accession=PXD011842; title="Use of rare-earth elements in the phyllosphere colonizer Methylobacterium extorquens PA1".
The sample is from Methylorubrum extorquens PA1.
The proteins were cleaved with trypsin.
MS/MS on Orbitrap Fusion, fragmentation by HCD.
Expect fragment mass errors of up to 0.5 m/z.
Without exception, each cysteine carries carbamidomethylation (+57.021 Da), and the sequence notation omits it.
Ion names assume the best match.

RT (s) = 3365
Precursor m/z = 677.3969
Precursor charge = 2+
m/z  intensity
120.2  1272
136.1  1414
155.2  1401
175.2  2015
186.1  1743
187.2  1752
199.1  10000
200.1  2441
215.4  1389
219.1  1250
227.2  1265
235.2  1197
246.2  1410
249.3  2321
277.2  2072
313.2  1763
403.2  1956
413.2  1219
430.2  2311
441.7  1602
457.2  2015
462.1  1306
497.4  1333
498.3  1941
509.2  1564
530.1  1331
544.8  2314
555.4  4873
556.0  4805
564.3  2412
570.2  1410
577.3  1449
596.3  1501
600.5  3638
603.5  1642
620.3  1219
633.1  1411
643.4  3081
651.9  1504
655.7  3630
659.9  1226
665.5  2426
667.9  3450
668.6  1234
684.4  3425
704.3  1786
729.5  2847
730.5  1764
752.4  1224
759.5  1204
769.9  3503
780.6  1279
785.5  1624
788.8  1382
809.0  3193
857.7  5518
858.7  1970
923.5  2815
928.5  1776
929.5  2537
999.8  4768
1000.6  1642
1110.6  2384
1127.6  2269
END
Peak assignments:
* 175.2 = y_1 +R
* 246.2 = y_2 +A
* 430.2 = y_4 +AI
* 600.5 = y_6 +AV
* 729.5 = y_7 +E
* 857.7 = y_8 +Q
* 928.5 = y_9 +A
* 999.8 = y_10 +A
* 1127.6 = y_11 +Q
* 227.2 = b_2 +LI
* 497.4 = b_5 +QAA
* 199.1 = a_2
* 668.6 = precursor-H2O^2
* 730.5 = y_7 M+1
* 858.7 = y_8 M+1
* 1000.6 = y_10 M+1
Best hit: LIQAAQEAVAIAR
ID confidence: almost certain, 99%
Mods: none | Formula: C59H104N18O18 | Theoretical neutral mass: 1352.7776 Da | Share of listed intensity explained: 32% | Bond coverage: 9 of 12 | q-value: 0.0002 | Source protein: DNA-binding protein, putative transcriptional regulator (KEC54_09040, A0A2N9AUM7) | Location: 8-20 | Species: Methylorubrum extorquens | Neutral mass: 1352.779 Da | Residues the ladder does not order: A8-V9, A10-I11